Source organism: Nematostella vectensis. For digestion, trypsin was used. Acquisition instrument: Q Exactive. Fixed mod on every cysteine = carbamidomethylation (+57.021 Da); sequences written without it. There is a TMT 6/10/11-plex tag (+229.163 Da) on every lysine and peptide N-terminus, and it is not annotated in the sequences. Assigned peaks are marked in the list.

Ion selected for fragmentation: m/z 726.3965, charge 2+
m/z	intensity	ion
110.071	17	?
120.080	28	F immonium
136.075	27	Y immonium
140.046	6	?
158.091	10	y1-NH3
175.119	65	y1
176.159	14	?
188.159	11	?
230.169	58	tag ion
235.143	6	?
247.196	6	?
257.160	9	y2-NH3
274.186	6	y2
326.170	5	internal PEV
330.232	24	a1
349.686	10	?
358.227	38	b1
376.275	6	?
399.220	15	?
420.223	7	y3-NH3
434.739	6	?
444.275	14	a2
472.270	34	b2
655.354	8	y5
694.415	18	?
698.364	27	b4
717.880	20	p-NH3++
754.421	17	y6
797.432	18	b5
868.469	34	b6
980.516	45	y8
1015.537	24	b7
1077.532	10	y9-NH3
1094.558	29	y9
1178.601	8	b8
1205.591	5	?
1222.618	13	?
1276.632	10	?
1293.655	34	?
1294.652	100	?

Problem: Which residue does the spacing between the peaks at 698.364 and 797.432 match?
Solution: The difference is 99.068, which corresponds to valine (V), residue mass 99.068.

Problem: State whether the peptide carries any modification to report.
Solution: No, there is none to report.

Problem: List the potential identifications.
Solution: QNPEVAFYVR
Estimated confidence: 0.99

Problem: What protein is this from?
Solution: Large ribosomal subunit protein mL43 (NEMVEDRAFT_v1g80692, A7RGJ5), residues 49 to 58.

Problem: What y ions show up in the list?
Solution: y1, y2, y5, y6, y8 and y9.

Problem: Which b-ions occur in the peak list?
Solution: b1, b2, b4, b5, b6, b7 and b8.